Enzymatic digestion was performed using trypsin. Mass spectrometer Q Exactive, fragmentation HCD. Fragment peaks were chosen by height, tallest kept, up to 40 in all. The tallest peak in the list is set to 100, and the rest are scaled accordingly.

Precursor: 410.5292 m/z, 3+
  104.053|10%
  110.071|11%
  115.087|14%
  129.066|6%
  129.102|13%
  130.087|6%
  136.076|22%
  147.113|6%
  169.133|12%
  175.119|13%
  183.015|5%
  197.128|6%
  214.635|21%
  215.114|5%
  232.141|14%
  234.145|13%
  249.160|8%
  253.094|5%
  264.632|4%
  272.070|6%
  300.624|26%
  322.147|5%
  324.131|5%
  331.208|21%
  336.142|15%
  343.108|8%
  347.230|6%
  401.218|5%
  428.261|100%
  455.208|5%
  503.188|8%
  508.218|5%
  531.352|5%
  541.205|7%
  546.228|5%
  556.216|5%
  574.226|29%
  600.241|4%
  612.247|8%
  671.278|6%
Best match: YSHDAPMPVGR (confidence 0.99)
Formula: C53H80N16O16S; Matched intensity: 66%; Backbone bonds with an ion: 7 of 10
Identified fragments:
428.261 → y4
574.226 → b5
136.076 → Y immonium
214.635 → y4^2
331.208 → y3
336.142 → b6^2
232.141 → y2
175.119 → y1
169.133 → internal-PV-CO
110.071 → H immonium
104.053 → M immonium
503.188 → b4
197.128 → internal-PV
671.278 → b6
253.094 → internal-HD
324.131 → internal-HDA
546.228 → a5
215.114 → y2-NH3
556.216 → b5-H2O